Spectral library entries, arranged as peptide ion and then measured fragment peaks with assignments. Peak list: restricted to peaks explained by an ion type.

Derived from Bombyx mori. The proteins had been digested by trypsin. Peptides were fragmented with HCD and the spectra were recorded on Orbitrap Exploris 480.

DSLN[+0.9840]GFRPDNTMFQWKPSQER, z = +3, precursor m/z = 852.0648
203.066 [62] <b(2)>
230.078 [211] <internal DN>
276.136 [73] <internal FQ>
315.181 [85] <internal WK>
599.280 [58] <y(5)-NH3>
609.772 [82] <b(11)^2+>
616.306 [999] <y(5)>
744.403 [273] <y(6)>
791.372 [58] <b(7)>
930.482 [298] <y(7)>
1003.449 [77] <b(9)>
1058.543 [135] <y(8)>
1117.493 [56] <b(10)>
1205.609 [114] <y(9)>
1218.542 [131] <b(11)>
1349.576 [155] <b(12)>
1496.648 [105] <b(13)>
1624.715 [138] <b(14)>
ID confidence: probable

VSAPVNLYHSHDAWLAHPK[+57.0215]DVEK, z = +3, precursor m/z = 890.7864
187.108 [175] <b(2)>
197.128 [87] <internal PV>
240.135 [329] <b(3)-H2O>
258.146 [118] <b(3)>
276.156 [72] <y(2)>
311.172 [238] <internal PVN>
375.225 [111] <y(3)>
398.204 [73] <internal PK[+57.0215]D>
424.257 [127] <internal PVNL>
455.244 [120] <y(7)^2+>
490.254 [78] <y(4)>
626.316 [121] <internal PK[+57.0215]DVE>
675.369 [69] <y(5)>
696.336 [112] <b(13)^2+>
772.421 [999] <y(6)>
805.079 [299] <y(20)^3+>
828.758 [91] <y(21)^3+>
845.423 [116] <y(14)^2+>
909.481 [248] <y(7)>
913.953 [185] <y(15)^2+>
980.517 [288] <y(8)>
995.484 [183] <y(16)^2+>
1052.029 [74] <y(17)^2+>
1093.603 [150] <y(9)>
1109.052 [154] <y(18)^2+>
1158.587 [77] <y(19)^2+>
1207.110 [306] <y(20)^2+>
1279.684 [78] <y(10)>
1286.152 [92] <y(22)^2+>
1320.629 [87] <b(12)>
1350.719 [94] <y(11)>
1690.841 [77] <b(15)>
ID confidence: probable